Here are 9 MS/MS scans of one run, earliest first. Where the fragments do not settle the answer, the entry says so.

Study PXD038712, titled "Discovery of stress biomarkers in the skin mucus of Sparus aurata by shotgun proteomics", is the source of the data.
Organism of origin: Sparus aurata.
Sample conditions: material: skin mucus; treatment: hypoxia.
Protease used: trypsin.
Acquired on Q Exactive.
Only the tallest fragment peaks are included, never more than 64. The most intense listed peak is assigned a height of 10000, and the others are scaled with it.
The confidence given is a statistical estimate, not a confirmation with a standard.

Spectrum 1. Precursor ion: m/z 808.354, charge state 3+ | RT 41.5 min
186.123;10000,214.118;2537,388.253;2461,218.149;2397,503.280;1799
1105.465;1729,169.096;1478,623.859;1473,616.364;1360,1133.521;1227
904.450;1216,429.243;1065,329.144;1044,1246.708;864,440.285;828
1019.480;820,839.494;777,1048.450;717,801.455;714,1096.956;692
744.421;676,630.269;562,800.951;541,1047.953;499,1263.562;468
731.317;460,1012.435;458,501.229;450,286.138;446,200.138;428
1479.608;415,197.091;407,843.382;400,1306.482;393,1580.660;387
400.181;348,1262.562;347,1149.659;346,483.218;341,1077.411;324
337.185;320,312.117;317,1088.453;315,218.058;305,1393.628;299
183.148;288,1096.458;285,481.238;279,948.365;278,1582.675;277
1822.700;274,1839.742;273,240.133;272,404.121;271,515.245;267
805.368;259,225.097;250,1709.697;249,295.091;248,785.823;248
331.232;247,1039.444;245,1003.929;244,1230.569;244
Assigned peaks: no assignments
Rank 1: no reliable match

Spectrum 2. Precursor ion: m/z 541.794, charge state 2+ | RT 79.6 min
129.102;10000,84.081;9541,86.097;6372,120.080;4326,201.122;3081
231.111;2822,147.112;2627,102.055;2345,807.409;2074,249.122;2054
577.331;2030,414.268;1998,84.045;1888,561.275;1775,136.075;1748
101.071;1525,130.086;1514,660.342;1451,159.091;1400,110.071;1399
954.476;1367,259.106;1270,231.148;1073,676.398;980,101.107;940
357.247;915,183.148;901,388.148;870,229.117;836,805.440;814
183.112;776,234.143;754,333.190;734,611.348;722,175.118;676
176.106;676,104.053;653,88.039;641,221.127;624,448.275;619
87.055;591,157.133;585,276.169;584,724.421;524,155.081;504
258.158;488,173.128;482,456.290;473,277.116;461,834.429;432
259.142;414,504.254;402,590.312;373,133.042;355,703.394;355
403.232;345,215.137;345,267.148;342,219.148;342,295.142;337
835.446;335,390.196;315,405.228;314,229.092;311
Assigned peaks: y1 +K 147.11, y5 590.31, y6 +L 703.39, b7 835.45, y1-H2O 129.10, y1-NH3 130.09, a2 215.14, immonium E-H2O 84.05, immonium K-NH3 84.08, immonium L/I 86.10, immonium D 88.04, immonium Q 101.07, immonium K 101.11, immonium E 102.06, immonium H 110.07
Rank 1: LEHLQDVTK
Reliability: low

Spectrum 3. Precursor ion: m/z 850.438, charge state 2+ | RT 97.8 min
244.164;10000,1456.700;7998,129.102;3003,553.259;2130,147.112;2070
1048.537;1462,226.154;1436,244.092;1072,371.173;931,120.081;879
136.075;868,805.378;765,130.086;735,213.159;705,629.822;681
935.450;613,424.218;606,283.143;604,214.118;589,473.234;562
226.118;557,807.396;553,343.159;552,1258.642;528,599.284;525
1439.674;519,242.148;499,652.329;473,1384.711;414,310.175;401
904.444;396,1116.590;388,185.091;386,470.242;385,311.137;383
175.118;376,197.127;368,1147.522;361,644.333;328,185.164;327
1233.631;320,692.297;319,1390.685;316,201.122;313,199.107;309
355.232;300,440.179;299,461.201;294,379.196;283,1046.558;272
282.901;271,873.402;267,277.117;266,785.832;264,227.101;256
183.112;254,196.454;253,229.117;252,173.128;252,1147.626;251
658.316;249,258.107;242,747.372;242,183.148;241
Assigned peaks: no assignments
Rank 1: none found

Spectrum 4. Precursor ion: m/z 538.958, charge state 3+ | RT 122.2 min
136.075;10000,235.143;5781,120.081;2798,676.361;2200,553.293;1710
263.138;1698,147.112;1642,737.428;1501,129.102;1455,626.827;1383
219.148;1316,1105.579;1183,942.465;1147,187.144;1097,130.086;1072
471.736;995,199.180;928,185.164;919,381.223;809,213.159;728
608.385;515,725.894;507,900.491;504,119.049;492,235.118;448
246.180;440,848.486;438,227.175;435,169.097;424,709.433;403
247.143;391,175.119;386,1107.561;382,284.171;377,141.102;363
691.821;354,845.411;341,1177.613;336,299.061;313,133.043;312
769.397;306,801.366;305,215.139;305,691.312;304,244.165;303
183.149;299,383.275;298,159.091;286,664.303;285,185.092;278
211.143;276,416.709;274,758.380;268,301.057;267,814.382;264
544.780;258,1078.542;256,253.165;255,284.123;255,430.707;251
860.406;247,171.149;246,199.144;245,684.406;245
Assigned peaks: no assignments
Rank 1: no reliable match
A peptide near this m/z would explain some peaks: LRLPAGEYVIVPSTFEPHK, 4+, precursor 539.05. Ions: y1 147.11, y2 284.17, y3 381.22, b3 383.28, b6 608.39, b7 737.43, y6 758.38, y7 845.41, b8 900.49, y8 942.47

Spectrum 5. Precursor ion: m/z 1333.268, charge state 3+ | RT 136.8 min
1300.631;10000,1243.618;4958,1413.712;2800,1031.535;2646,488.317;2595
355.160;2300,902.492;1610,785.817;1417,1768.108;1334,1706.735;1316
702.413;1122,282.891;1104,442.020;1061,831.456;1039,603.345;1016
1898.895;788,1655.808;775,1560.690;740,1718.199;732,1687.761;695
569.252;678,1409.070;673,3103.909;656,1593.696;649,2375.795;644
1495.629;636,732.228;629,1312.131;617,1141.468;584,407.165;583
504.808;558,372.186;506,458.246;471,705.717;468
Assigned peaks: no assignments
Rank 1: unknown

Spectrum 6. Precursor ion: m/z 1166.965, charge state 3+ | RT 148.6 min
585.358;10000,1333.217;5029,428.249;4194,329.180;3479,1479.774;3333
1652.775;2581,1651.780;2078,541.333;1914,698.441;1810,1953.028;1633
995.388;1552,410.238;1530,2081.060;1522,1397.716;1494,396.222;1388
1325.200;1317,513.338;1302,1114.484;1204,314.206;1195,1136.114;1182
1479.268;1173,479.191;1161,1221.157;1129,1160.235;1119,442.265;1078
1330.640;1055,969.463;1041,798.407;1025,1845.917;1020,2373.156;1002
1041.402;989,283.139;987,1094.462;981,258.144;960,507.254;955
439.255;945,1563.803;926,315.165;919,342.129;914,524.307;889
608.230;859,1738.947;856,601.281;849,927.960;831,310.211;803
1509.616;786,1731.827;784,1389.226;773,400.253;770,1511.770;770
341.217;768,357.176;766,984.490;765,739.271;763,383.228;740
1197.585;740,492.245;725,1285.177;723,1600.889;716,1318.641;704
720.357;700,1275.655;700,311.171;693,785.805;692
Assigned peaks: no assignments
Rank 1: unassigned

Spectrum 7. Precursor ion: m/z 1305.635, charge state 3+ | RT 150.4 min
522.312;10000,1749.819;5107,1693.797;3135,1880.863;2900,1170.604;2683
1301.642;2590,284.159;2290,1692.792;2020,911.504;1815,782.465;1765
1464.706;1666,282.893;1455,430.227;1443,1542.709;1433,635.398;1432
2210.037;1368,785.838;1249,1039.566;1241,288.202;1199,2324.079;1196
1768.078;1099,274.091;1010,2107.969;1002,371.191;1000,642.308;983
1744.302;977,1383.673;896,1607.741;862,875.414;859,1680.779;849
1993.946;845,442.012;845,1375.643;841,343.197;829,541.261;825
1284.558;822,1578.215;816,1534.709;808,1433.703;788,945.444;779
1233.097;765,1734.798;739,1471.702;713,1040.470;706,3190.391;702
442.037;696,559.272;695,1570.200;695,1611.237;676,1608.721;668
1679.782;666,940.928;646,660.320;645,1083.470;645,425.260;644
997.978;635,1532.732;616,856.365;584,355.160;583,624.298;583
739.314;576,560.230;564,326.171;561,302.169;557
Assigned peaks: no assignments
Rank 1: no peptide assigned

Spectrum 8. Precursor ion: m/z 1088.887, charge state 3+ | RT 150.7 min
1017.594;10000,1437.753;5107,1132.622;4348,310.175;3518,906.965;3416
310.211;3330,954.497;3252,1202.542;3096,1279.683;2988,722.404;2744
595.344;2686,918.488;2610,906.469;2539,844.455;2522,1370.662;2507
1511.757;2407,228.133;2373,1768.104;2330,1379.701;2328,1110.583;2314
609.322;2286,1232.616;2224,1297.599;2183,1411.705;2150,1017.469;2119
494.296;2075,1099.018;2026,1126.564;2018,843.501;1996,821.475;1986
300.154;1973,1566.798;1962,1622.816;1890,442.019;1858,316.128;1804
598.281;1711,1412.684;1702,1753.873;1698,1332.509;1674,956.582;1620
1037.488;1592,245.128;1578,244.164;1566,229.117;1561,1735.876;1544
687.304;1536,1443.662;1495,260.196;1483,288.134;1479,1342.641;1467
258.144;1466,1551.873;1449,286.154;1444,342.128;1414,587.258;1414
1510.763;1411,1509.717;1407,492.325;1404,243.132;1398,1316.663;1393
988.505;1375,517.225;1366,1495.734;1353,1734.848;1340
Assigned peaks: no assignments
Rank 1: no peptide assigned

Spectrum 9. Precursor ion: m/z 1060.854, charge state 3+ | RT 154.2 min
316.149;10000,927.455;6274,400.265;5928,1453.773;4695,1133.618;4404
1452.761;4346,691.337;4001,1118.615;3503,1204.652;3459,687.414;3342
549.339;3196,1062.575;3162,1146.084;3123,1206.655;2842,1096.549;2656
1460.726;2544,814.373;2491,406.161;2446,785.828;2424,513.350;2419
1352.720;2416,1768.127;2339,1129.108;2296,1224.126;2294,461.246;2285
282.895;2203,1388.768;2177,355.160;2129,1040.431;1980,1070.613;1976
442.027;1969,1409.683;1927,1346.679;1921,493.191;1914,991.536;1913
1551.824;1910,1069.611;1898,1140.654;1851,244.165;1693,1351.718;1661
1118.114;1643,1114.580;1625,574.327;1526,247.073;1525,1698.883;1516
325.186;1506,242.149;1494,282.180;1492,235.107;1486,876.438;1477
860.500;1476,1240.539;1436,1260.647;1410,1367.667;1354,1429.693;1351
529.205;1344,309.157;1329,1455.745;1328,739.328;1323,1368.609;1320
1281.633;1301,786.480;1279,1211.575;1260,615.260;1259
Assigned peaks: no assignments
Rank 1: unknown